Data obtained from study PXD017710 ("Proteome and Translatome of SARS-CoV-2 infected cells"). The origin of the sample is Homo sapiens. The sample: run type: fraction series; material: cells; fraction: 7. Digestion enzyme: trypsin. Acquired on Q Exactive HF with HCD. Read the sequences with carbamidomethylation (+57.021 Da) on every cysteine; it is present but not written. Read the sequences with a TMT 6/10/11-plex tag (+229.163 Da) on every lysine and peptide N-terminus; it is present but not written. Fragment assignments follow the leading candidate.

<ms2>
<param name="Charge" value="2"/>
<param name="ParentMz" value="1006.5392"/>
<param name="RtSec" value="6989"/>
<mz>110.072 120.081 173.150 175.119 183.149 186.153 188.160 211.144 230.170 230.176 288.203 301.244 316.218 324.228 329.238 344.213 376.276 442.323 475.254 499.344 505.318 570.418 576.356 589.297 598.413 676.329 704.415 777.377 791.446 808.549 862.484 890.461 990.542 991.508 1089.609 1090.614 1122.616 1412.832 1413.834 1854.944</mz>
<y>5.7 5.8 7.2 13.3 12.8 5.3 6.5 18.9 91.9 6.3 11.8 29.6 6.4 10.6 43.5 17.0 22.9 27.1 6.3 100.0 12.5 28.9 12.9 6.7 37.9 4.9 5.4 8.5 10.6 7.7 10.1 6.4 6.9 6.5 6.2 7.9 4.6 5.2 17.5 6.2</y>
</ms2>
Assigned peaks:
120.081 → F immonium
175.119 → y1
230.170 → cleaved tag
288.203 → y2
316.218 → a1
344.213 → b1
475.254 → b2
589.297 → b3
676.329 → b4
777.377 → b5
890.461 → b6
991.508 → b7
1122.616 → y10
Interpretation: NMNSTLTFVTLSGELR, 90%
Modifications: only the fixed ones; Molecular formula: C84[13C]4H147N22[15N]O28S; Intensity explained: 29%; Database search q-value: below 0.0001; Protein match: Phenazine biosynthesis-like domain-containing protein (PBLD, P30039); Position in protein: 96-111; Species: Homo sapiens
Likely co-fragmented peptide: VLGVPIIVQASQAEK, charge 2, m/z 1005.62; its peaks: y1 376.276, b2 442.323, b3 499.344, y2 505.318, y3 576.356, b4 598.413, y4 704.415, y5 791.446, b6 808.549, y6 862.484, y7 990.542, y8 1089.609, y11 1412.832